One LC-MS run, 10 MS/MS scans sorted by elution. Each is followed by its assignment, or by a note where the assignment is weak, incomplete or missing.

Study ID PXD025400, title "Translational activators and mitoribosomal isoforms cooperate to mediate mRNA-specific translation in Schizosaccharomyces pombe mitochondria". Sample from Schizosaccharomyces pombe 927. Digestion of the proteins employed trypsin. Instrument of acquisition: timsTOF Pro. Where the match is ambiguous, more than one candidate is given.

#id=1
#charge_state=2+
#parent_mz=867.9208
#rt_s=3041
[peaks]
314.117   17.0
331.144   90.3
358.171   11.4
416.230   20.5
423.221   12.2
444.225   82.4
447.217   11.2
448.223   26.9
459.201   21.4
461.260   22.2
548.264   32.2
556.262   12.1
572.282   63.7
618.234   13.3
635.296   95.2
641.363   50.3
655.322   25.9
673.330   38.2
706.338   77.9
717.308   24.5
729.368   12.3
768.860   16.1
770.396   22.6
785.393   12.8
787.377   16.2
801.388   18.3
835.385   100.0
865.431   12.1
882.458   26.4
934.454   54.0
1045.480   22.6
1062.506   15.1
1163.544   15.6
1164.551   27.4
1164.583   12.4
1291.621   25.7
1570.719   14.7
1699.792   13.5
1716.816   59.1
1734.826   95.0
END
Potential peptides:
  MQALQTQVEASTNN[+0.9840]AK (prob. 0.50)
  MQALQTQVEASTN[+0.9840]NAK (prob. 0.45)
Too few site-determining ions to place the modification firmly.
Fragment matches, assuming the first: b3-NH3 at 314.117 | b3 at 331.144 | QTQ internal at 358.171 | a4 at 416.230 | b4 at 444.225 | y4 at 447.217 | y5 at 548.264 | b5 at 572.282 | y6 at 635.296 | b6-H2O at 655.322 | b6 at 673.330 | y7 at 706.338 | y14-H2O 2+ at 729.368 | b7 at 801.388 | y8 at 835.385 | b8-H2O at 882.458 | y9 at 934.454 | y10-NH3 at 1045.480 | y10 at 1062.506 | y11 at 1163.544 | y12 at 1291.621 | b15-H2O at 1570.719 | p at 1734.826

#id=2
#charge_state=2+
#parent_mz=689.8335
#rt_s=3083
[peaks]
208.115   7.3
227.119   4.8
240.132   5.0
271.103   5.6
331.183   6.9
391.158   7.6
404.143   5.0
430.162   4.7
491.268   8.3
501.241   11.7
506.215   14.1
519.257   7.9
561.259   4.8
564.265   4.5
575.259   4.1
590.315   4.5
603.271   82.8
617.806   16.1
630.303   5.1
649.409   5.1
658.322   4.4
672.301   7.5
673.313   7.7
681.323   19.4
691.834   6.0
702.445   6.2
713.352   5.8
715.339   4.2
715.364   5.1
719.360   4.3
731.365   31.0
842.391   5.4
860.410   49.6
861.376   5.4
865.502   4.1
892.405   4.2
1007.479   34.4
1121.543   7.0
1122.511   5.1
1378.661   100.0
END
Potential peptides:
  GSLNFEKPSEDR (prob. 0.99)
Fragment matches: b3-H2O at 240.132 | NFE internal at 391.158 | b5-H2O at 501.241 | y4 at 506.215 | b5 at 519.257 | y9 2+ at 561.259 | y5 at 603.271 | y10 2+ at 617.806 | p-NH3 2+ at 681.323 | y6-H2O at 713.352 | y6 at 731.365 | y7-H2O at 842.391 | y7 at 860.410 | y8 at 1007.479 | p at 1378.661

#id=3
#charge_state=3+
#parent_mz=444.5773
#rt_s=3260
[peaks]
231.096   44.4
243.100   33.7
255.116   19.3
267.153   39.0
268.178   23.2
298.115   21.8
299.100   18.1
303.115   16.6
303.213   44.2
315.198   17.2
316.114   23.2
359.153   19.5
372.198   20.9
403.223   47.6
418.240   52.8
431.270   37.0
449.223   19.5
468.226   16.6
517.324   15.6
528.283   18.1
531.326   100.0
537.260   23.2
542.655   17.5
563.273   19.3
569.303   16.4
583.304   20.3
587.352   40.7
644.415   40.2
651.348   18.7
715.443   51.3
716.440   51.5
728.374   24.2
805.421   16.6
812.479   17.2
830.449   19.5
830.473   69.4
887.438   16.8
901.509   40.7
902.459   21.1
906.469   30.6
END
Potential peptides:
  LSTEADALLDRK (prob. 0.99)
Fragment matches: y2 at 303.213 | EAD internal at 316.114 | y3 at 418.240 | y4 at 531.326 | y5 at 644.415 | y6 at 715.443 | y7 at 830.473 | y8 at 901.509

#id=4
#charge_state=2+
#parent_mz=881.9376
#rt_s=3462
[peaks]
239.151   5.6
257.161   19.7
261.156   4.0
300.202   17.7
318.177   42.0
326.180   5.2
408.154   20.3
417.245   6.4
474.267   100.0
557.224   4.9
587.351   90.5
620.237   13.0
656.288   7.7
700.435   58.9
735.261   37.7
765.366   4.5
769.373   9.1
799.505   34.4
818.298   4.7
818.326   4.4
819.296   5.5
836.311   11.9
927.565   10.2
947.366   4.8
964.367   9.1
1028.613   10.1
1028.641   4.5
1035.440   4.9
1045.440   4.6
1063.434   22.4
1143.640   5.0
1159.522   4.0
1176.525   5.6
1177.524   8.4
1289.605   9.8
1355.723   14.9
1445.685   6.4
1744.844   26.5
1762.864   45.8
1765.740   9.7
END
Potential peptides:
  KQC[+47.9847]PDDTQVIIGVGGGK (prob. 0.90)
Fragment matches: b2-H2O at 239.151 | b2 at 257.161 | y3 at 261.156 | y4 at 318.177 | b3 at 408.154 | y5 at 417.245 | y6 at 474.267 | PDDTQ internal at 557.224 | y7 at 587.351 | b5 at 620.237 | PDDTQV internal at 656.288 | y8 at 700.435 | b6 at 735.261 | y9 at 799.505 | b7-H2O at 818.298 | b7 at 836.311 | y10 at 927.565 | b8 at 964.367 | y11 at 1028.613 | a9 at 1035.440 | b9-H2O at 1045.440 | b9 at 1063.434 | y12 at 1143.640 | b10 at 1176.525 | b11 at 1289.605 | y14 at 1355.723 | b13 at 1445.685 | p at 1762.864

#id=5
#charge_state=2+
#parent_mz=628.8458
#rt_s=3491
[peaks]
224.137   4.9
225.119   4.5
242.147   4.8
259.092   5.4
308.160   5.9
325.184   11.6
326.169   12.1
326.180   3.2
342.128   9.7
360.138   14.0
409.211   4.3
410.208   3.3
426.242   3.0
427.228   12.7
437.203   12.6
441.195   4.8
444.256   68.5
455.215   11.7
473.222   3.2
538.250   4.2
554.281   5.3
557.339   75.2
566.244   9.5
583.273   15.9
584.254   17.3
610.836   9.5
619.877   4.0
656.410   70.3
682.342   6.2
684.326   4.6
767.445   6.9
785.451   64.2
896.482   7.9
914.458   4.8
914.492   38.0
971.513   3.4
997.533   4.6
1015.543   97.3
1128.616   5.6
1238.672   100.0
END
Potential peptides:
  QLTEEVLPTAR (prob. 0.99)
Fragment matches: b2-H2O at 224.137 | b2-NH3 at 225.119 | b2 at 242.147 | EE internal at 259.092 | b3-H2O at 325.184 | b3-NH3 at 326.169 | TEE-H2O internal at 342.128 | TEE internal at 360.138 | y4-H2O at 426.242 | y4-NH3 at 427.228 | y4 at 444.256 | b4-NH3 at 455.215 | LTEE internal at 473.222 | y5 at 557.339 | b5-H2O at 583.273 | b5-NH3 at 584.254 | y6 at 656.410 | b6-H2O at 682.342 | y7-H2O at 767.445 | y7 at 785.451 | y8-H2O at 896.482 | y8 at 914.492 | y9-H2O at 997.533 | y9 at 1015.543 | y10 at 1128.616

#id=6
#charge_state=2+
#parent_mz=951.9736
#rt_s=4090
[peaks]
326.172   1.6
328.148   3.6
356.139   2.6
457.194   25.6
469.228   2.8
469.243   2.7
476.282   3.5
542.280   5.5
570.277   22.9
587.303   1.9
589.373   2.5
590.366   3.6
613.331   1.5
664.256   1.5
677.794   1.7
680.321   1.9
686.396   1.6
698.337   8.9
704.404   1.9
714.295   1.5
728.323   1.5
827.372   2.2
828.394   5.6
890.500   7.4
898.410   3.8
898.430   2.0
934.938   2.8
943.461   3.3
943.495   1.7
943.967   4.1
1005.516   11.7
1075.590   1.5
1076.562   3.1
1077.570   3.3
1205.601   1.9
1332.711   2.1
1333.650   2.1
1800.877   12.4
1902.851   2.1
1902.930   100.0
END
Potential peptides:
  TPEEIQEAN[+0.9840]SVDISTLR (prob. 0.99)
Fragment matches: b3 at 328.148 | b4 at 457.194 | PEEI internal at 469.228 | y4 at 476.282 | a5 at 542.280 | b5 at 570.277 | y5 at 589.373 | b6-H2O at 680.321 | y6-H2O at 686.396 | b6 at 698.337 | y6 at 704.404 | b7 at 827.372 | y8 at 890.500 | b8 at 898.410 | p-NH3 2+ at 943.461 | p-NH3 2+ isotope at 943.967 | y9 at 1005.516 | y10 at 1076.562 | y10 isotope at 1077.570 | y11 at 1205.601 | y12 at 1333.650 | p at 1902.930

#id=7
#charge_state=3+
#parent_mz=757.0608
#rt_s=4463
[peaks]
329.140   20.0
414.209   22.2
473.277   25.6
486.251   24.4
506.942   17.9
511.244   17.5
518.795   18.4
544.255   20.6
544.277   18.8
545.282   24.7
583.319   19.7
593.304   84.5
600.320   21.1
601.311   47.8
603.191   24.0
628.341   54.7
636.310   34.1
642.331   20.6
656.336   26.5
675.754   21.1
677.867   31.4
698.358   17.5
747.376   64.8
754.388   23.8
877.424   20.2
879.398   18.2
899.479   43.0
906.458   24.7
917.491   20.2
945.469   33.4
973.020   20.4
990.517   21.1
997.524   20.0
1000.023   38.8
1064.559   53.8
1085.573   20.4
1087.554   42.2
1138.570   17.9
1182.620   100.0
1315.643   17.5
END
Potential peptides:
  AAEGSLSRPFAPPAGLFGGGNKPA (prob. 0.90)
Fragment matches: b4 at 329.140 | y11-NH3 2+ at 486.251 | b6-H2O at 511.244 | b11 2+ at 544.277 | PPAGLF internal at 583.319 | y7 at 600.320 | y8 at 747.376 | b8-H2O at 754.388 | y10 at 917.491 | y21-H2O 2+ at 990.517 | y12 at 1085.573 | b11 at 1087.554 | y13 at 1182.620

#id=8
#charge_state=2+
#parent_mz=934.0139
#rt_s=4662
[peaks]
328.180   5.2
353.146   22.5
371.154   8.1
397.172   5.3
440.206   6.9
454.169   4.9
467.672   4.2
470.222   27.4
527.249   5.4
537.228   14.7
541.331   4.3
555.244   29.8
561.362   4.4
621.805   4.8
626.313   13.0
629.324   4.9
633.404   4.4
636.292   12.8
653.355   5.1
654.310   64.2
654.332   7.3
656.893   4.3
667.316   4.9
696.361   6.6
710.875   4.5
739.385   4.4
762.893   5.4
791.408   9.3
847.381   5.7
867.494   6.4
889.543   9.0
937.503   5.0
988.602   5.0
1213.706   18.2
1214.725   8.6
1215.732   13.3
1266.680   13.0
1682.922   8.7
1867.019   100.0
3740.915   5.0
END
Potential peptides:
  PSPDSAVPGAVGTVAIITSK (prob. 0.90)
Fragment matches: PDSA internal at 371.154 | b4 at 397.172 | PDSAV internal at 470.222 | a6 at 527.249 | b6-H2O at 537.228 | b6 at 555.244 | y5 at 561.362 | a7 at 626.313 | b7-H2O at 636.292 | b7 at 654.310 | y14 2+ at 656.893 | y9 at 889.543 | y10 at 988.602 | y13 at 1213.706 | y18 at 1682.922 | p at 1867.019

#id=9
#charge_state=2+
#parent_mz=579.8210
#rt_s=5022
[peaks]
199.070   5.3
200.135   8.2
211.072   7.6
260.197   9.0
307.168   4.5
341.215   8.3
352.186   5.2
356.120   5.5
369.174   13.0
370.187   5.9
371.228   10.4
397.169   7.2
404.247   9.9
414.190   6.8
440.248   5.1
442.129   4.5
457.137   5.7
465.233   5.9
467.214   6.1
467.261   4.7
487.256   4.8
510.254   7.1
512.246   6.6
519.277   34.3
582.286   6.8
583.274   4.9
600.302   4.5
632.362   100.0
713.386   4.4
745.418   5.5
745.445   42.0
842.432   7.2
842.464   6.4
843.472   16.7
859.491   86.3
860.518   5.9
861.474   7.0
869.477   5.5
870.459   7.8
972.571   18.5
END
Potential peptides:
  N[+0.9840]AINLLDSGLK (prob. 0.90)
Fragment matches: y2 at 260.197 | b4-NH3 at 397.169 | y4 at 404.247 | b5-NH3 at 510.254 | y5 at 519.277 | y6 at 632.362 | y7 at 745.445 | b8 at 842.432 | y8-NH3 at 842.464 | y8 at 859.491 | y9 at 972.571

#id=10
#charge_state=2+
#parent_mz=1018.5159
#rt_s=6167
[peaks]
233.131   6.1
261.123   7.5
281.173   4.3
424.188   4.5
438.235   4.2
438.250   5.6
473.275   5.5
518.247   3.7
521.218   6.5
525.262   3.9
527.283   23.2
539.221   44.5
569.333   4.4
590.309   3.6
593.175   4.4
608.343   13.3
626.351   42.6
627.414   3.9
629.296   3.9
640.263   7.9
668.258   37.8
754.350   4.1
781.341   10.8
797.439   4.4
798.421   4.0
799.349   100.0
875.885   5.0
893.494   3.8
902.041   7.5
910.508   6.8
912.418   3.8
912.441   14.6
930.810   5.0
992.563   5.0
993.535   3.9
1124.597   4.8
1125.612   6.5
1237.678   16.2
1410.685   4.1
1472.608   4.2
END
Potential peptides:
  PASTVAVGNLDVLPYYDEL (prob. 0.90)
Fragment matches: PY-CO internal at 233.131 | PY internal at 261.123 | PYY internal at 424.188 | b5-H2O at 438.235 | VLPY internal at 473.275 | y4-H2O at 521.218 | b6 at 527.283 | b7-H2O at 608.343 | b7 at 626.351 | PYYDE internal at 668.258 | y6-H2O at 781.341 | y6 at 799.349 | b10 at 910.508 | y7 at 912.441 | b12 at 1124.597 | b13 at 1237.678 | y12 at 1410.685